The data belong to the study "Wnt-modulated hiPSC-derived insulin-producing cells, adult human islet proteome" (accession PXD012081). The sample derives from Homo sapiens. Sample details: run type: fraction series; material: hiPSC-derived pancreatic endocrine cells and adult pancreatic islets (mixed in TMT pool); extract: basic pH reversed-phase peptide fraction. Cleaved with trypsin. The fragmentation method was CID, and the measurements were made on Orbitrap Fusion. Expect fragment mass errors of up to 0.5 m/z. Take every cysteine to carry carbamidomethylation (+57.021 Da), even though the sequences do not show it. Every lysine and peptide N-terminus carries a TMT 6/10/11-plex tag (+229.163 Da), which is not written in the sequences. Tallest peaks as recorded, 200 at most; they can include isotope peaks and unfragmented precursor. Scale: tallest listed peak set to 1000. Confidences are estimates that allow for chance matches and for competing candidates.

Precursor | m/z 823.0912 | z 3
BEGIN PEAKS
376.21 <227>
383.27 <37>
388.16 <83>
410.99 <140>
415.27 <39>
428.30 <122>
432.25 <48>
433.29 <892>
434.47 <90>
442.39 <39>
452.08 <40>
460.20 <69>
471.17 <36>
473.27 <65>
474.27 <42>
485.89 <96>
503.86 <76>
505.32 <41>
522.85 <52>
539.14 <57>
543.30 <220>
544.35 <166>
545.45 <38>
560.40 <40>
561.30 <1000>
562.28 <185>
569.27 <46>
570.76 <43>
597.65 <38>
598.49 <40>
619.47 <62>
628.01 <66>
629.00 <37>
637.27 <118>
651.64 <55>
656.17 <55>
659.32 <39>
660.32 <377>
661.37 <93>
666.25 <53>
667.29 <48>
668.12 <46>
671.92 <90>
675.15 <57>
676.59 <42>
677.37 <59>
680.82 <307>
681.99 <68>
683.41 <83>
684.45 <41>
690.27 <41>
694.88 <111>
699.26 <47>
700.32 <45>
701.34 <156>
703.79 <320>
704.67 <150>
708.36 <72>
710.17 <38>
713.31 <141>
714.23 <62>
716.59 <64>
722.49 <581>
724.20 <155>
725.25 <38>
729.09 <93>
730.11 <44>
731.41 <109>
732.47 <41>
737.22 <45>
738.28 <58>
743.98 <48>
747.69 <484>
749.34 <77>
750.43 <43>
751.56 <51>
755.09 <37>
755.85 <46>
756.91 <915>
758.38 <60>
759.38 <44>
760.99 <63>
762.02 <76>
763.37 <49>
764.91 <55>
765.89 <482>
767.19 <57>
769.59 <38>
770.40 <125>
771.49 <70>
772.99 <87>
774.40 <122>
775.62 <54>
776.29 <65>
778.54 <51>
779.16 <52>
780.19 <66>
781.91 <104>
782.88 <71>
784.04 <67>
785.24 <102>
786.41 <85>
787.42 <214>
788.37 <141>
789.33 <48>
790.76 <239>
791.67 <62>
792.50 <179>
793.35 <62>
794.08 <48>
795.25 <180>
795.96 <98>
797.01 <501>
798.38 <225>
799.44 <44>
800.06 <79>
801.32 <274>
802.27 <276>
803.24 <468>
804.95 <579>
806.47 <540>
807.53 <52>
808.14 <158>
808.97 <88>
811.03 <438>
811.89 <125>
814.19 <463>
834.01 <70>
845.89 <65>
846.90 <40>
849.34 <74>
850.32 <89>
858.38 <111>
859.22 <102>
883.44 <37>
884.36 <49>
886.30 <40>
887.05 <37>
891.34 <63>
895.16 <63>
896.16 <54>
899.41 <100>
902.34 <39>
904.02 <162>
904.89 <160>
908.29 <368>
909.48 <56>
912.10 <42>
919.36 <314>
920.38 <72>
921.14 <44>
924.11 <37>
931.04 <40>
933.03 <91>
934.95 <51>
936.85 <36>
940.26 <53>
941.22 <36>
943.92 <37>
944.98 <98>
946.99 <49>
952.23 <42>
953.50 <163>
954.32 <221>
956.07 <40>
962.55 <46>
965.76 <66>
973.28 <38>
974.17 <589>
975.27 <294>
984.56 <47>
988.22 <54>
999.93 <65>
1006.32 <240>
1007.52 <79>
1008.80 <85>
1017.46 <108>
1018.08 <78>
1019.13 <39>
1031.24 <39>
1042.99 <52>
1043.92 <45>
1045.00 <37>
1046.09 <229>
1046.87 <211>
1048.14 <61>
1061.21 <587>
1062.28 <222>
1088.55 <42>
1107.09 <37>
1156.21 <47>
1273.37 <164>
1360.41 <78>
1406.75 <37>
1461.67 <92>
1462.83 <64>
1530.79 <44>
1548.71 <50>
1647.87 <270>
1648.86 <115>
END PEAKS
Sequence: VVDGTLCSPDSTSVCVQGK (confidence 99%)
Modified residues: only the fixed ones; Elemental formula: C97[13C]8H177N25[15N]2O36S2; Theoretical neutral mass: 2466.2500 Da; Protein: A disintegrin and metalloproteinase with thrombospondin motifs 15 (ADAMTS15, Q8TE58); Organism: Homo sapiens; Neutral mass: 2466.252 Da; Order taken from the database: V1-V2, D3-T5, P9-D10, V14-C15
Assignments: y3 at 561.30, y2 at 433.29, b7 at 974.17, b12-H2O²⁺ at 722.49, y12²⁺ at 747.69, b13-H2O²⁺ at 765.89, b6 at 814.19, y4 at 660.32, y11²⁺ at 703.79, y6 at 919.36, b11²⁺ at 680.82, b7 M+1 at 975.27, y5-H2O at 802.27, y7 at 1006.32, y1 at 376.21, b3 or y3-H2O at 543.30, y3 M+1 at 562.28, b10 at 1273.37, b5 at 701.34, b2 at 428.30, b10²⁺ at 637.27, y11-H2O²⁺ at 694.88, b12²⁺ at 731.41, b16-H2O²⁺ at 944.98, y4 M+1 at 661.37, b12 at 1461.67, y2 M+1 at 434.47, b11-H2O²⁺ at 671.92, b17-H2O²⁺ at 1008.80, y6 M+1 at 920.38, b12 M+1 at 1462.83, b13 at 1548.71